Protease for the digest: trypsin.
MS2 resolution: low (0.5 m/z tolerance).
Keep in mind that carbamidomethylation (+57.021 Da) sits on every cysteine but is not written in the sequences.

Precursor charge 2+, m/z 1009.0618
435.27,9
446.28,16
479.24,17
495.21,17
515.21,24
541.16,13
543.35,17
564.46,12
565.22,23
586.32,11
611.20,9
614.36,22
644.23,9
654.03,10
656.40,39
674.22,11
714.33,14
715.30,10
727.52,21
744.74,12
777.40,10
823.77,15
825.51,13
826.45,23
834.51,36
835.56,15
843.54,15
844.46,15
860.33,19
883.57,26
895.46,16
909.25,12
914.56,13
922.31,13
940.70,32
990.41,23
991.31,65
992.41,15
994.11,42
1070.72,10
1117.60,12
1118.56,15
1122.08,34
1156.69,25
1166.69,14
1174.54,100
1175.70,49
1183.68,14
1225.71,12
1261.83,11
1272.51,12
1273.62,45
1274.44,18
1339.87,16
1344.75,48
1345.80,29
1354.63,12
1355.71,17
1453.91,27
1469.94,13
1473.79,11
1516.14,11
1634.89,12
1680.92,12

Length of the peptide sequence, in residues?
It contains 21 residues.

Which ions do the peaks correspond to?
446.28 -> b4 | 543.35 -> b6-NH3 | 565.22 -> y5 | 656.40 -> b7-NH3 | 727.52 -> b8-NH3 | 777.40 -> y7 | 825.51 -> b9-H2O | 826.45 -> b9-NH3 | 834.51 -> y8 | 835.56 -> y8 iso1 | 843.54 -> b9 | 883.57 -> b10-NH3 | 1070.72 -> b12 | 1117.60 -> y11 | 1156.69 -> y12-H2O | 1166.69 -> b13-NH3 | 1174.54 -> y12 | 1175.70 -> y12 iso1 | 1183.68 -> b13 | 1273.62 -> y13 | 1274.44 -> y13 iso1 | 1339.87 -> b15 | 1344.75 -> y14 | 1345.80 -> y14 iso1 | 1634.89 -> b18-H2O

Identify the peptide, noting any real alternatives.
LANFGGLAVGLGLGVLAEM[Oxidation]AK
P(correct): 99%